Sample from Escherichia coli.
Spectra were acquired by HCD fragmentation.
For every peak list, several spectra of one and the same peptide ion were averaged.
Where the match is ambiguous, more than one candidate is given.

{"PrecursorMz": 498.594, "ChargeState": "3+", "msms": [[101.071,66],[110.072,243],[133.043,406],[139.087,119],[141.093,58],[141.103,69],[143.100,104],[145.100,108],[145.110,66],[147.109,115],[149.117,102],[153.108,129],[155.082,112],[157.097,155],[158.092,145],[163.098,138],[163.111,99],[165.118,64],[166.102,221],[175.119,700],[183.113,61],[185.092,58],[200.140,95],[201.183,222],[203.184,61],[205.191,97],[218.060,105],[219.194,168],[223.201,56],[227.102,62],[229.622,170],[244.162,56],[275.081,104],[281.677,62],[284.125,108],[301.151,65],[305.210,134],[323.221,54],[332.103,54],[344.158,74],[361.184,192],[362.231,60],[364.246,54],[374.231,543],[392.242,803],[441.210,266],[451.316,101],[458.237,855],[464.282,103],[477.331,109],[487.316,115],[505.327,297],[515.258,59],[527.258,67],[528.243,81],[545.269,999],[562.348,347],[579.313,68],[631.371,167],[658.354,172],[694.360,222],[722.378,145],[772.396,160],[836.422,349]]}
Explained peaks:
y1 +R: 175.12
y3 +GE: 361.18
y4 +P: 458.24
y4 2+: 229.62
y5 +S: 545.27
y6 +I: 658.35
y7 +N: 772.40
b1 +(itraq8)-S: 392.24
b2 +I: 505.33
b3 +G: 562.35
b4 +C(cam): 722.38
b5 +N: 836.42
y1-NH3: 158.09
y3-NH3: 344.16
y4-NH3: 441.21
y5-H2O: 527.26
y5-NH3: 528.24
b2-H2O: 487.32
a1: 364.25
a2: 477.33
int(PG): 155.08
int(SP-CO): 157.10
int(SP): 185.09
int(GC(cam)): 218.06
int(C(cam)N): 275.08
int(PGE): 284.13
int(GC(cam)N): 332.10
immonium C(cam): 133.04
whole tag: 305.21
Proposed sequence: (itraq8)-SIGC(cam)NISPGER [0.99]
PTMs: an iTRAQ 8-plex tag on the N-terminus and carbamidomethylation on C4
Formula: C54[13C]7H104N19[15N]O21S
Theoretical neutral mass: 1492.7611 Da
Intensity explained: 64%
Bonds covered: 9 of 10
Order taken from the database: G9-E10